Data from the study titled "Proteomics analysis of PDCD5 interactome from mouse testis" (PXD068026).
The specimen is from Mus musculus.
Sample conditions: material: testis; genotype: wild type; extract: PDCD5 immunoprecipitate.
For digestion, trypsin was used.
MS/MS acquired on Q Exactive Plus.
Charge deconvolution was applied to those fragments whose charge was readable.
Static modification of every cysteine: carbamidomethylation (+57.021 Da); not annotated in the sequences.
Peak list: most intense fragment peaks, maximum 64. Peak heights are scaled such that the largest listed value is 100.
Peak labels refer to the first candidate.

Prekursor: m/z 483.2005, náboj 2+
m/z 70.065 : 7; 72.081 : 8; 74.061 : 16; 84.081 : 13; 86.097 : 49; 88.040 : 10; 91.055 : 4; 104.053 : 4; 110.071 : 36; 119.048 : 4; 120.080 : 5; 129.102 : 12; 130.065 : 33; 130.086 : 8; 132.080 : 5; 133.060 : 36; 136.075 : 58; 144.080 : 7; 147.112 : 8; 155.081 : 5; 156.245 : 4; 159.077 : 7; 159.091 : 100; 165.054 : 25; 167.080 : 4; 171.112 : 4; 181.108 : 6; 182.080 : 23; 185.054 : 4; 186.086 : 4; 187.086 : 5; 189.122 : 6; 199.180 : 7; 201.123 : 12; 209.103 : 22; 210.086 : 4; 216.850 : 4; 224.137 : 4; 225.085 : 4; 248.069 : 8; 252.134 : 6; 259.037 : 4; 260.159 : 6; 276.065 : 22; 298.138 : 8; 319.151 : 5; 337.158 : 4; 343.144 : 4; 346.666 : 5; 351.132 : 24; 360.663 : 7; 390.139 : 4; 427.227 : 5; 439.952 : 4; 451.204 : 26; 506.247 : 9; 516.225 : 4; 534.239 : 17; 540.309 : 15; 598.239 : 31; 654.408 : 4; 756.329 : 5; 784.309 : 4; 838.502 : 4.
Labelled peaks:
  182.080 y1
  209.103 b2
  337.158 b3
  451.204 b5
  598.239 b6
  784.309 b7
  319.151 b3-H2O
  534.239 b6-CH4SO
  181.108 a2
  104.053 imm. M
  110.071 imm. H
  136.075 imm. Y
  159.091 imm. W
Possible identities:
- HAQGGM(ox)WY (prob. 0.98)
Modifications: oxidation on M6 | Explained intensity: 41% | Neutral mass: 964.386 Da | Peptide ends: one end was not made by the enzyme